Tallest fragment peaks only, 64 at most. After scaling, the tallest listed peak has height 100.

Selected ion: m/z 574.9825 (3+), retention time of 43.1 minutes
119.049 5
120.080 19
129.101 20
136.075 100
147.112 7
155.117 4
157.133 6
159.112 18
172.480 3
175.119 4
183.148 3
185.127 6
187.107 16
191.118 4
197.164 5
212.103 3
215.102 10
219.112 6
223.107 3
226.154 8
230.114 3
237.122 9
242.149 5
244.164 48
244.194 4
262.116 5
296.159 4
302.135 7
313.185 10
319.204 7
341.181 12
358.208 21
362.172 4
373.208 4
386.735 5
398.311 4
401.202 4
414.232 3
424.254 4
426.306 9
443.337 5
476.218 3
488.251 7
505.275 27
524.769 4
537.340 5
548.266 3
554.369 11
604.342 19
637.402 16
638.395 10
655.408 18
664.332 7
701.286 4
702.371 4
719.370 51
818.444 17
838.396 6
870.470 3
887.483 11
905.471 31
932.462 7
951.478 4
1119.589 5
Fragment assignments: y1 +K 147.112, y2 +P 244.164, y3 +N 358.208, y4 +F 505.275, y5 +V 604.342, y6 +D 719.370, y7 +V 818.444, y8 +S 905.471, b4 426.306, b5 +Q 554.369, b6 +T 655.408, b10 1119.589, y1-H2O 129.101, y2-H2O 226.154, y3-NH3 341.181, y4-NH3 488.251, b5-NH3 537.340, b6-H2O 637.402, b6-H2O++ 319.204, a4 398.311, internal IA-CO 157.133, internal SV-CO 159.112, internal IA 185.127, internal SV 187.107, internal NP 212.103, internal VD 215.102, internal QT 230.114, internal LQ 242.149, internal FN 262.116, internal SVD 302.135, internal ALQ 313.185, internal DVF 362.172, internal SVDV 401.202, internal ALQT 414.232, immonium F 120.080, immonium Y 136.075
Top candidate: KIALQTYSVDVFNPK
P(correct): 0.99
Not ruled out: nothing close
PTMs: none; Theoretical neutral mass: 1721.9352 Da; Matched intensity: 80%; Precursor neutral mass: 1721.926 Da

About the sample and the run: The enzyme used for digestion was trypsin. Precursors were fragmented using HCD; instrument: Orbitrap Exploris 480.